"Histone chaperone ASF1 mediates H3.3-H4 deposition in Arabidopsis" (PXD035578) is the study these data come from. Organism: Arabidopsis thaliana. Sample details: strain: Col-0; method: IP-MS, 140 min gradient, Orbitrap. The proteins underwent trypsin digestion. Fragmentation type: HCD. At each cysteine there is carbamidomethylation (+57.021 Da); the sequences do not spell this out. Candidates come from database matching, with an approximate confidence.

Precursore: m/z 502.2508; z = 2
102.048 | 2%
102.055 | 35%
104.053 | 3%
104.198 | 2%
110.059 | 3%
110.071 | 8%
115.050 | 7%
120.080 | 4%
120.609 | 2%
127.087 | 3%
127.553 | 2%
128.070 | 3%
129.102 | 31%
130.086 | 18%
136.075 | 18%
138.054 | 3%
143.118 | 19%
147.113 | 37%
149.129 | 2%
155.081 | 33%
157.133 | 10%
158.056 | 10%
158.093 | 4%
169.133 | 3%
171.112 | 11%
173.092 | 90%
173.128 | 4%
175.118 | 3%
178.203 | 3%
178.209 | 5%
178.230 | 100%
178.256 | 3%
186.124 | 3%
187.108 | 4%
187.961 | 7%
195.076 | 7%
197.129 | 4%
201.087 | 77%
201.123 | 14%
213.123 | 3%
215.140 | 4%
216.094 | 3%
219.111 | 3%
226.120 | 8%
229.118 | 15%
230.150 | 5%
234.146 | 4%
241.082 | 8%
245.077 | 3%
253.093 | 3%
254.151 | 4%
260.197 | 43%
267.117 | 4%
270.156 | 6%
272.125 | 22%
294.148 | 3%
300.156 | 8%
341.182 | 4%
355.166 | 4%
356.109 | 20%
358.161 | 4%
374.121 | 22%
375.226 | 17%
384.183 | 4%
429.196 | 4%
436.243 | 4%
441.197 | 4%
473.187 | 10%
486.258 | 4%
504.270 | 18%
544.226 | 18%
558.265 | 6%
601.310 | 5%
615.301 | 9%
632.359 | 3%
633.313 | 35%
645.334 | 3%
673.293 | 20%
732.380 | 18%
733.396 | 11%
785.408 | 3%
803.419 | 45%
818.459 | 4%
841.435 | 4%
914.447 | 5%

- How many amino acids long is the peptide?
  Its length is 9 residues.

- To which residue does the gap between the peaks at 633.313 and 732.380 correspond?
  Difference 99.067, in line with valine (V) (residue mass 99.068).

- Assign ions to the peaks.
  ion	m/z
y1 +K	147.113
y2 +I	260.197
y3 +D	375.226
y4 +E	504.270
y5 +E	633.313
y6 +V	732.380
y7 +A	803.419
b2 +AE	201.087
b3 +A	272.125
y1-H2O	129.102
y1-NH3	130.086
y4-H2O	486.258
y5-H2O	615.301
y7-H2O	785.408
y8-H2O	914.447
a2	173.092
int. AV-CO	143.118
int. AV	171.112
int. VE-CO	201.123
int. VE	229.118
int. ED	245.077
int. EAV	300.156
int. EED-H2O	356.109
int. VEE	358.161
int. EED	374.121
int. VEED	473.187
imm E	102.055

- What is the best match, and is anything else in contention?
  AEAVEEDIK, 0.99

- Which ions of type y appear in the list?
  y1, y2, y3, y4, y5, y6 and y7.

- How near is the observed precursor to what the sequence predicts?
  Calculated m/z: 502.2508; error: +0.1 ppm.